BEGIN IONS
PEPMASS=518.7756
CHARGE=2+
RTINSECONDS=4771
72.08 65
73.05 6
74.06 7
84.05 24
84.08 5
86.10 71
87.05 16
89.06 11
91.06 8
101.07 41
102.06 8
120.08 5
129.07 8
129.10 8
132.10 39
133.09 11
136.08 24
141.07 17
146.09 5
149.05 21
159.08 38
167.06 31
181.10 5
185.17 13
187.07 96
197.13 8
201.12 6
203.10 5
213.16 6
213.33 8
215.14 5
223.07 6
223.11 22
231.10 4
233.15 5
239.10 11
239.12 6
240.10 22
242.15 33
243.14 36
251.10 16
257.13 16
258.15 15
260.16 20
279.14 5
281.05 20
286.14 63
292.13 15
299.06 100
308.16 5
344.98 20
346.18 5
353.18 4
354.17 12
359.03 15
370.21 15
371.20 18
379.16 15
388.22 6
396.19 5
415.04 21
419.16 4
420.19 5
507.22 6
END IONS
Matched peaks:
- y1 +L, 132.10
- y2 +Q, 260.16
- y3 +Q, 388.22
- b2 +GE, 187.07
- b3 +V, 286.14
- y2-H2O, 242.15
- y2-NH3, 243.14
- y3-H2O, 370.21
- y3-NH3, 371.20
- a2, 159.08
- a3, 258.15
- internal-VI-CO, 185.17
- internal-IS, 201.12
- internal-VI, 213.16
- internal-SY-CO, 223.11
- internal-SY, 251.10
- internal-QQ, 257.13
- internal-YQ, 292.13
- internal-SYQ, 379.16
- internal-YQQ, 420.19
- internal-SYQQ, 507.22
- immonium V, 72.08
- immonium E-H2O, 84.05
- immonium L/I, 86.10
- immonium Q, 101.07
- immonium E, 102.06
- immonium Y, 136.08
Candidates, best first:
* GEVISYQQL (confident)
PTMs: none
Chemical formula: C46H73N11O16
Monoisotopic mass: 1035.5237 Da
Bonds covered: 5 of 8
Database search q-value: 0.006
Neutral mass: 1035.537 Da

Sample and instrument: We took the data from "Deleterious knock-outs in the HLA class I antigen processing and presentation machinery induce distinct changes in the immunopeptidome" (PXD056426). Sample species: Homo sapiens. Experimental condition: strain: HAP1; material: cultured cells; extract: HLA class I immunopeptides (W6/32 immunoprecipitation). The workflow contained no protease digestion step. Acquisition details: instrument Q Exactive HF, fragmentation HCD.